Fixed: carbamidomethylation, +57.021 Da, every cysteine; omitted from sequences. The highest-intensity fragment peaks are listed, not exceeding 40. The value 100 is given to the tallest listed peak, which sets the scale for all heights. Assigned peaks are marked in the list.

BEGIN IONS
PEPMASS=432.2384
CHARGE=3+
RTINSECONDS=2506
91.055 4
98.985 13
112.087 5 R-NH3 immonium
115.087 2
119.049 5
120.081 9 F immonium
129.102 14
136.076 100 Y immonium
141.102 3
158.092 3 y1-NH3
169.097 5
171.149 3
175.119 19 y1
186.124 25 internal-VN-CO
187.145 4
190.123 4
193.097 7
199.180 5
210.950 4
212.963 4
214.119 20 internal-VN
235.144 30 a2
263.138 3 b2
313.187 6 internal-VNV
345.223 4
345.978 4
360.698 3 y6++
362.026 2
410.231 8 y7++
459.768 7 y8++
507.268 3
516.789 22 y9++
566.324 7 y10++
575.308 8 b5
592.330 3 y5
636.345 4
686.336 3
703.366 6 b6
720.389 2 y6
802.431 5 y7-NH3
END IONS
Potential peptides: {"YVNVVQGFGRR": "almost certain, 99%"}
Theoretical neutral mass: 1293.6942 Da
Share of listed intensity explained: 75%
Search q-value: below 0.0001
Stretches of unproven order: G7-R10

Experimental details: Taxon: Dreissena polymorpha. Proteolysis: trypsin. Spectrometer: Q Exactive HF.